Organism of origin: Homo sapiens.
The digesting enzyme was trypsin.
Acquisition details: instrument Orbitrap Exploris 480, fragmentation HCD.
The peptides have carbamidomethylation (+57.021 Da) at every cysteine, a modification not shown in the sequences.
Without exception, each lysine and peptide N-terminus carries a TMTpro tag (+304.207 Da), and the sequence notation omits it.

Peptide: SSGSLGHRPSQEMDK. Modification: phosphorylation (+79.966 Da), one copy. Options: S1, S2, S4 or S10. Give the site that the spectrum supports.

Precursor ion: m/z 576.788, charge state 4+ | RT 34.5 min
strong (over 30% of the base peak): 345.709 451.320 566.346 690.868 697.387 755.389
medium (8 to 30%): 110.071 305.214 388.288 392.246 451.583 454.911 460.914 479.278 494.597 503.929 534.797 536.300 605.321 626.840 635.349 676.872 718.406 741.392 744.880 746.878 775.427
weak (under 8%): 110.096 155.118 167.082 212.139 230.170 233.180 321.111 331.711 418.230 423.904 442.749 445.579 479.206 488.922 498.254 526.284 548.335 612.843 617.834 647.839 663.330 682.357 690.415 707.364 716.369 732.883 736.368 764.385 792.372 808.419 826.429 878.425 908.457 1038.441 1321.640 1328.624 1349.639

It is S4, and not S2, that fits b2 at 479.278 and b3 at 536.300. A fit to b1 at 392.246, b2 at 479.278 and b3 at 536.300 is obtained with S4 and not with S1. ion(s): y8 2+ at 647.839, y9 2+ at 716.369 and y10 2+ at 744.880 | fits: S4 | does not fit: S10. Result: site S4, SSGS(ph)LGHRPSQEMDK.

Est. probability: 99%
Annotated peaks: 451.320 = y1; 566.346 = y2; 697.387 = y3; 826.429 = y4; 647.839 = y8 2+; 716.369 = y9 2+; 744.880 = y10 2+; 392.246 = b1; 479.278 = b2; 536.300 = b3; 548.335 = y2-H2O; 808.419 = y4-H2O; 707.364 = y9-H2O 2+; 736.368 = y10-NH3 2+; 605.321 = b4-H3PO4; 718.406 = b5-H3PO4; 775.427 = b6-H3PO4; 534.797 = b8-H3PO4 2+; 626.840 = b10-H3PO4 2+; 690.868 = b11-H3PO4 2+; 755.389 = b12-H3PO4 2+; 878.425 = b14-H3PO4 2+; 110.071 = Imm-H; 305.214 = whole tag